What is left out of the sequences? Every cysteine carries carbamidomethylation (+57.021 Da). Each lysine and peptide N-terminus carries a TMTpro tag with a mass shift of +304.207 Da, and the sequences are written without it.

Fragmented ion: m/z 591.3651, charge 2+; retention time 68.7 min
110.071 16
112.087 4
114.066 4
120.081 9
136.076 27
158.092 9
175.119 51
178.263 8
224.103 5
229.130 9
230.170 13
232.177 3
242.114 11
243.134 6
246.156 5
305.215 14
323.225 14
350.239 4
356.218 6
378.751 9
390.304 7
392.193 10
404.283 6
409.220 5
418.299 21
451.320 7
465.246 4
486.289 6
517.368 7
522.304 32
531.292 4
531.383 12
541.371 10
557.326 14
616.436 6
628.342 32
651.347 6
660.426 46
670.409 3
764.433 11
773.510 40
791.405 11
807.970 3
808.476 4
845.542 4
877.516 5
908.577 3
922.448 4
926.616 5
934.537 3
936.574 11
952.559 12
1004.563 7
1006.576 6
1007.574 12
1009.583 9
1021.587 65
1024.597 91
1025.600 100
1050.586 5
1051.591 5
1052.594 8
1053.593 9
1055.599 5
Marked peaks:
mz,ion
175.12,y1 +R
246.16,y2 +A
409.22,y3 +Y
522.30,y4 +L
651.35,y5 +E
764.43,y6 +L
418.30,b1 +I
531.38,b2 +L
660.43,b3 +E
773.51,b4 +L
936.57,b5 +Y
158.09,y1-NH3
229.13,y2-NH3
392.19,y3-NH3
390.30,a1
908.58,a5
356.22,int LEL
112.09,Imm-R-NH3
136.08,Imm-Y
305.22,tag ion
Candidates:
* ILELYAR | 0.60
* LLELYAR | 0.35

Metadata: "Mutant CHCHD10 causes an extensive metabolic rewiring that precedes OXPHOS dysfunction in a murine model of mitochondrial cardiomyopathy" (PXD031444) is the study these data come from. This one is from Mus musculus. The sample: material: heart. Digested with trypsin. Acquired on Orbitrap Fusion Lumos with HCD.